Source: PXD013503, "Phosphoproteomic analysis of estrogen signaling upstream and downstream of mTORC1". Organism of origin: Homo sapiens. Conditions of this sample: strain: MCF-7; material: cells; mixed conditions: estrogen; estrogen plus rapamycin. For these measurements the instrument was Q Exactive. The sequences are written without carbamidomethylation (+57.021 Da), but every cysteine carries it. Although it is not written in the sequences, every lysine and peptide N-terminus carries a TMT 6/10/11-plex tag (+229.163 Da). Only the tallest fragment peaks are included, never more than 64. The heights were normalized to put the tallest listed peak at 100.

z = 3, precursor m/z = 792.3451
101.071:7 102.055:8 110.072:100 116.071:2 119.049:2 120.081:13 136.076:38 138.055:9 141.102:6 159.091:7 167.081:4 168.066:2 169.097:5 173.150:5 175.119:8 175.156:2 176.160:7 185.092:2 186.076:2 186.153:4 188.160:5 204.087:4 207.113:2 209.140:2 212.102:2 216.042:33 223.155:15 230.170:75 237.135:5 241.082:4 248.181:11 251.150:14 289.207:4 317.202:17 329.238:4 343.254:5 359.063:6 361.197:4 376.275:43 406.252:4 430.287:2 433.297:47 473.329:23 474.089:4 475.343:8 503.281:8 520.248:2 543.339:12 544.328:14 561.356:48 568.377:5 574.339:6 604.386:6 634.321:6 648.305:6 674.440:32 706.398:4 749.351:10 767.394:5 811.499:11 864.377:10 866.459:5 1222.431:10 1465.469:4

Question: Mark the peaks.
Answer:
376.275 → y1 +K
433.297 → y2 +G
561.356 → y3 +Q
674.440 → y4 +L
811.499 → y5 +H
406.252 → y5^2+
317.202 → b1 +S
503.281 → b2 +W
634.321 → b3 +M
749.351 → b4 +D
864.377 → b5 +D
1222.431 → b7 +Y[Phospho]D
1465.469 → b8 +Y[Phospho]
543.339 → y3-18
544.328 → y3-17
289.207 → a1
209.140 → int VH-28
223.155 → int HL-28
237.135 → int VH
251.150 → int HL
359.063 → int DY[Phospho]
474.089 → int DDY[Phospho]
101.071 → imm Q
110.072 → imm H
136.076 → imm Y
159.091 → imm W
216.042 → imm Y(ph)
230.170 → intact tag

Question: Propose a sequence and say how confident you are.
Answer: SWMDDY[Phospho]DY[Phospho]VHLQGK, probability 0.99

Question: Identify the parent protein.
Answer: Enhancer of filamentation 1 (NEDD9, Q14511), residues 624 to 637.

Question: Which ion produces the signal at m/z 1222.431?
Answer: Peak m/z 1222.431 -> b7: the first 7 residues (SWMDDYD), charge 1+.